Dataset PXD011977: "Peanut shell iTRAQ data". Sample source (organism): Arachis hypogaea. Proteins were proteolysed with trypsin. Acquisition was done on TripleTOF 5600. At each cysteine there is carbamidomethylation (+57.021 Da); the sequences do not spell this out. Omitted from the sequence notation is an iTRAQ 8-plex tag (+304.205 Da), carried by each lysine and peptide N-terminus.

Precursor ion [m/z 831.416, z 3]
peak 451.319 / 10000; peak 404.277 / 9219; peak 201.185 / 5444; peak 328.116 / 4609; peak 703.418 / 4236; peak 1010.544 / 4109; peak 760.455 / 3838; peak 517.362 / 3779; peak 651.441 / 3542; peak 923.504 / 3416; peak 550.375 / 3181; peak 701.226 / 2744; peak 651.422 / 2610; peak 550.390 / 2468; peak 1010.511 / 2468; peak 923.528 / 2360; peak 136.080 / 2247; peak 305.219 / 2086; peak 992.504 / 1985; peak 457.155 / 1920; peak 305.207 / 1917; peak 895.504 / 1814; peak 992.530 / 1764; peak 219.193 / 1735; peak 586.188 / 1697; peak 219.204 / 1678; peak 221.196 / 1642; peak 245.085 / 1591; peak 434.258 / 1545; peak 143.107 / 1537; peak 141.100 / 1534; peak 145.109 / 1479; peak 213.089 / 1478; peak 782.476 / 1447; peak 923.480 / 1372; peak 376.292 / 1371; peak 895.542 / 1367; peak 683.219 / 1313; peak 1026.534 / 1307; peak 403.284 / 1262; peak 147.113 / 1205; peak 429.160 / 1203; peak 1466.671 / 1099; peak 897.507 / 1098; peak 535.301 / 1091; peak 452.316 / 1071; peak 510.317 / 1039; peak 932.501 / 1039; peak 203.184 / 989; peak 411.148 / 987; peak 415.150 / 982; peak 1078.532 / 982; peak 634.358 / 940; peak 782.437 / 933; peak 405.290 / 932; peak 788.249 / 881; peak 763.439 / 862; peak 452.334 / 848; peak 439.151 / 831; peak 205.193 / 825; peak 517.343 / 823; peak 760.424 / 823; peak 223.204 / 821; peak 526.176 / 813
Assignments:
ion	m/z
y1	451.319
y2	550.390
y3	651.441
y4	782.476
y5	897.507
y6	1026.534
b1	404.277
b2	517.362
b4	703.418
b5	760.455
b6	923.504
b7	1010.544
b11	1466.671
b7-H2O	992.530
a1	376.292
internal-PDDE	457.155
internal-PDDEED	701.226
Peptide: VLGEGYSPDDEEDMTVK - 0.99
Elemental formula: C93[13C]14H170N24[15N]2O39S
Backbone bonds with an ion: 12 of 16
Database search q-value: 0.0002
Observed mass: 2491.226 Da